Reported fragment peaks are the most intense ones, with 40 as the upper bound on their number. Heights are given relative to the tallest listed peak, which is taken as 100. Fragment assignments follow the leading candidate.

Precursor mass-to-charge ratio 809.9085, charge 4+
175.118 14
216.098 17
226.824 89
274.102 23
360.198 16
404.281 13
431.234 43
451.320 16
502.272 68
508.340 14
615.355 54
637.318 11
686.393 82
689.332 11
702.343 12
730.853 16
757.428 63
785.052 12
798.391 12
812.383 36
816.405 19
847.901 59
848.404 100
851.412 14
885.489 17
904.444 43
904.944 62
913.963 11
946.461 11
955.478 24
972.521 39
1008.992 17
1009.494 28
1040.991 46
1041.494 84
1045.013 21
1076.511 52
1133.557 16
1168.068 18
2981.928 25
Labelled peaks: 175.118 -> y(1), 216.098 -> SQ internal, 274.102 -> TGD internal, 360.198 -> y(3), 431.234 -> y(4), 502.272 -> y(5), 615.355 -> y(6), 686.393 -> y(7), 702.343 -> b(9)^2+, 730.853 -> b(10)^2+, 757.428 -> y(8), 812.383 -> b(11)^2+, 847.901 -> b(12)^2+, 848.404 -> b(12)^2+ iso1, 885.489 -> y(9), 904.444 -> b(13)^2+, 904.944 -> b(13)^2+ iso1, 946.461 -> b(14)-17^2+, 972.521 -> y(10), 1040.991 -> b(16)^2+, 1041.494 -> b(16)^2+ iso1, 1076.511 -> b(17)^2+
Assignment: (+304.21)-TLLM(+15.99)DEQDHGYALTGDALSQAAIAAANR
Reliability: secure, 99%
Modified residues: a TMTpro tag on the N-terminus and oxidation on M4
Formula: C131[13C]7H223N37[15N]2O48S
Error: -1.7 ppm
Share of listed intensity explained: 72%
Backbone bonds with an ion: 16 of 27
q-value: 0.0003
Neutral mass: 3235.605 Da

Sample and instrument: Proteins were proteolysed with trypsin. Mass spectrometer: Orbitrap Fusion Lumos.